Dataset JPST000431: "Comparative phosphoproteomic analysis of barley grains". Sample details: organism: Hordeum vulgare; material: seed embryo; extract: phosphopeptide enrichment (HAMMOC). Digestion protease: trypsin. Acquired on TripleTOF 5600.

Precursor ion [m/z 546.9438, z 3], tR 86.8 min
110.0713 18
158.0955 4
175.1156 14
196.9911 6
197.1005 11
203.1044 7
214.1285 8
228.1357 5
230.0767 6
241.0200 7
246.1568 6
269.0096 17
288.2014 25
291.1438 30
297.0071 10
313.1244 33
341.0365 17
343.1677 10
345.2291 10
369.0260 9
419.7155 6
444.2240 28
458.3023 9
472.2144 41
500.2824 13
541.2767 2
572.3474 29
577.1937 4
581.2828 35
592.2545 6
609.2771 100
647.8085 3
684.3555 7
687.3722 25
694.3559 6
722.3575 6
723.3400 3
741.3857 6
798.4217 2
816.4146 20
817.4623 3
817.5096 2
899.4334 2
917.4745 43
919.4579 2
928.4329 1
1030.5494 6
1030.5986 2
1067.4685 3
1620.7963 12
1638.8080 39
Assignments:
175.1156,y1+
246.1568,y2+
345.2291,y3+
458.3023,y4+
572.3474,y5+
687.3722,y6+
816.4146,y7+
917.4745,y8+
1030.5494,y9+
214.1285,b2+
343.1677,b3+
472.2144,b4+
609.2771,b5+
722.3575,b6+
1067.4685,b9+
647.8085,b11++
158.0955,y1-NH3+
798.4217,y7-H2O+
197.1005,b2-NH3+
592.2545,b5-NH3+
694.3559,a6+
541.2767,p-NH3+++
1638.8080,p+
230.0767,DN internal
110.0713,imm H
Best hit: GREEHITEDNLVAR
Confidence in the match: very high, 99%
Calculated mass: 1637.8121 Da
Error: -1.6 ppm
Bond coverage: 12 of 13